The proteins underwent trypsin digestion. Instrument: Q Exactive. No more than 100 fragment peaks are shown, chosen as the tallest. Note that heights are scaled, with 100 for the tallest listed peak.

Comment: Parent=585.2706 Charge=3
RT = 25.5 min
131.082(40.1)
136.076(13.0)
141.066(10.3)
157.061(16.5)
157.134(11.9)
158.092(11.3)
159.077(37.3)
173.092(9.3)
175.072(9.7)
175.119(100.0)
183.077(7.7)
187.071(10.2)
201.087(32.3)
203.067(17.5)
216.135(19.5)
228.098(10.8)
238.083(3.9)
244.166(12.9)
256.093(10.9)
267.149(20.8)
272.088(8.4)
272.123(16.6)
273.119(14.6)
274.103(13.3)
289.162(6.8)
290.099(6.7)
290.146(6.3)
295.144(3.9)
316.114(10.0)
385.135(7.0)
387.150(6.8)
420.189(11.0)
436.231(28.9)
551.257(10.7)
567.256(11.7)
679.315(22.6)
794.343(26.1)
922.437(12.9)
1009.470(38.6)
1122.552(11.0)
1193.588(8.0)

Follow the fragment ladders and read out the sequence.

The 3+ precursor ion, m/z 585.2706, has neutral mass 1752.790 Da.

y ladder, starting at 19.018 for water plus a proton, read from the C-terminus:
y1 175.119: +156.101 = R
y2 289.162: +114.043 = N
y3 436.231: +147.069 = F
y4 551.257: +115.026 = D
y5 679.315: +128.058 = Q
y6 794.343: +115.028 = D
y7 922.437: +128.094 = K
y8 1009.470: +87.033 = S
y9 1122.552: +113.082 = L/I
y10 1193.588: +71.036 = A
From the end of the y ladder to the whole peptide (MH+): 560.21 = unidentified residues

Reading, N- to C-terminus: <gap 560.21>ALSKDQDFNR (unresolved stretches are given as masses). L = Leu or Ile.

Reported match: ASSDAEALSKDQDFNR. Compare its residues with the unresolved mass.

The gap of 560.21 is ASSDAE, calculated 560.208.
Whole peptide: calculated 1752.791 Da, measured 1752.790.

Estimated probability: 99%
Fragment ions: a2 (131.08), b2-H2O (141.07), internal SS-H2O (157.06), y1-NH3 (158.09), b2 (159.08), internal AE-CO (173.09), internal SS (175.07), y1 (175.12), internal AE-H2O (183.08), internal DA (187.07), internal AE (201.09), internal SD (203.07), internal SK (216.14), b3-H2O (228.10), internal SDA-H2O (256.09), internal SSD-H2O (272.09), internal AEA (272.12), internal SDA (274.10), y2 (289.16), internal SSD (290.10), internal DAE (316.11), internal DAEA (387.15), y3 (436.23), y4 (551.26), y5 (679.32), y6 (794.34), y7 (922.44), y8 (1009.47), y9 (1122.55), y10 (1193.59)